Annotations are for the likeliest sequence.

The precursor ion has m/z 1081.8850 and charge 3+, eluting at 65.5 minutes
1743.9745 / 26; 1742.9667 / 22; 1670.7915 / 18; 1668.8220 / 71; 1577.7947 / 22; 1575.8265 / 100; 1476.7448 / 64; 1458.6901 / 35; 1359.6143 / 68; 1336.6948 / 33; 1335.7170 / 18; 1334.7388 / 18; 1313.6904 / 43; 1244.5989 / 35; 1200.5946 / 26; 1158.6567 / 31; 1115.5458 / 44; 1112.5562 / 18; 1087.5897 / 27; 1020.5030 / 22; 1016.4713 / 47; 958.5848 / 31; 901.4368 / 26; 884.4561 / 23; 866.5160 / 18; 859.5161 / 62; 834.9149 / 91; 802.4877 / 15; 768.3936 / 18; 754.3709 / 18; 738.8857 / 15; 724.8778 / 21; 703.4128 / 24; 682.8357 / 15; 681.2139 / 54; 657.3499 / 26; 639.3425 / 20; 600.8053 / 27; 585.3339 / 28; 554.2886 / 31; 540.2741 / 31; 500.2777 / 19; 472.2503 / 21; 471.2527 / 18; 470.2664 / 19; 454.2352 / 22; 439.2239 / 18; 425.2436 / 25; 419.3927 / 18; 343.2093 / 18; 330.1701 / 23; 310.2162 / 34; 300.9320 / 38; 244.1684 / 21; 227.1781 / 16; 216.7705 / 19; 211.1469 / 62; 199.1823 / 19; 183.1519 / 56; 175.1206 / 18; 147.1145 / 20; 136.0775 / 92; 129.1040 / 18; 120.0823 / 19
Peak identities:
| m/z | ion |
|---|---|
| 147.1145 | y1 |
| 439.2239 | y3 |
| 540.2741 | y4 |
| 639.3425 | y5 |
| 754.3709 | y6 |
| 901.4368 | y7 |
| 1016.4713 | y8 |
| 1115.5458 | y9 |
| 1359.6143 | y11 |
| 1458.6901 | y12 |
| 1668.8220 | y14 |
| 834.9149 | y14++ |
| 884.4561 | y15++ |
| 227.1781 | b2 |
| 1200.5946 | b11 |
| 600.8053 | b11++ |
| 1313.6904 | b12 |
| 657.3499 | b12++ |
| 1476.7448 | b13 |
| 738.8857 | b13++ |
| 1575.8265 | b14 |
| 129.1040 | y1-H2O |
| 199.1823 | a2 |
| 183.1519 | int(PL-CO) |
| 211.1469 | int(PL) |
| 310.2162 | int(VPL) |
| 425.2436 | int(PLVD) |
| 554.2886 | int(PLVDE) |
| 120.0823 | F immonium |
| 136.0775 | Y immonium |
Sequence: ILGVTDVHSYDLYVPLVDEVDFDVTYEK
Chance of being right: 99%
Chemical formula: C150H223N31O49 | Monoisotopic mass: 3242.5911 Da | Error: +13.0 ppm | Bond coverage: 15 of 27 | Neutral mass: 3242.633 Da | Residues the ladder does not order: G3-D11, P15-L16, D18-E19, Y26-E27

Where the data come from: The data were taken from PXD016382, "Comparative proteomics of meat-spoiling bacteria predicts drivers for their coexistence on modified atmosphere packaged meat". The sample was digested using trypsin. MS instrument: Q Exactive HF-X | fragmentation: HCD.